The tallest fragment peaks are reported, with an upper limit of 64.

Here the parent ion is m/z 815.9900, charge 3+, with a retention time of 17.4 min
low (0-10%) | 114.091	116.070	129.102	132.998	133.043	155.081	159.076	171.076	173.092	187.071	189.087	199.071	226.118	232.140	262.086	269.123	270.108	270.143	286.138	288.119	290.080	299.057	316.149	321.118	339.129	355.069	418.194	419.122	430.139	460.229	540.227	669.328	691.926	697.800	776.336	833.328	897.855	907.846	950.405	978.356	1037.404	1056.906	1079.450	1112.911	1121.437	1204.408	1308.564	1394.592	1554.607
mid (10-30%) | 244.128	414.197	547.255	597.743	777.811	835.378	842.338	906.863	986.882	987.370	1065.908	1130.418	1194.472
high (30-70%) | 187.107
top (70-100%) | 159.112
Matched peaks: {"C(cam) immonium": 133.04, "int GT": 159.08, "a2": 159.11, "int EG": 187.07, "b2": 187.11, "y2": 232.14, "int TC(cam)": 262.09, "int EGT-H2O": 270.11, "int VEG": 286.14, "int EGT": 288.12, "int C(cam)E": 290.08, "b3": 316.15, "y7^2": 418.19, "int C(cam)EE": 419.12, "y4": 460.23, "y9^2": 540.23, "y5": 547.26, "y10^2": 597.74, "y12^2": 697.80, "y13^2": 777.81, "y14-H2O^2": 833.33, "y7": 835.38, "y14^2": 842.34, "y15-H2O^2": 897.86, "y15^2": 906.86, "y8": 950.41, "y16-NH3^2": 978.36, "y16^2": 986.88, "y17^2": 1037.40, "y18-H2O^2": 1056.91, "y18^2": 1065.91, "y9": 1079.45, "y19-H2O^2": 1121.44, "y19^2": 1130.42, "y10": 1194.47, "y12": 1394.59, "y13": 1554.61}
Proposed sequence: SVEGTC(cam)EEC(cam)SIDEDC(cam)KSNNGR
Reliability: confident, 99%
PTMs: carbamidomethylation on C6, carbamidomethylation on C9 and carbamidomethylation on C15 | Formula: C91H148N30O43S3 | Precursor error: +0.1 ppm | Matched intensity: 78% | Organism: Homo sapiens | Neutral mass: 2444.948 Da

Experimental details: The sample derives from Homo sapiens. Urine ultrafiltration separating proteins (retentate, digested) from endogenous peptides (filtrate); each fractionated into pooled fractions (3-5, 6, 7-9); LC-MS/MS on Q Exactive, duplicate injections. Fragmentation mode: HCD.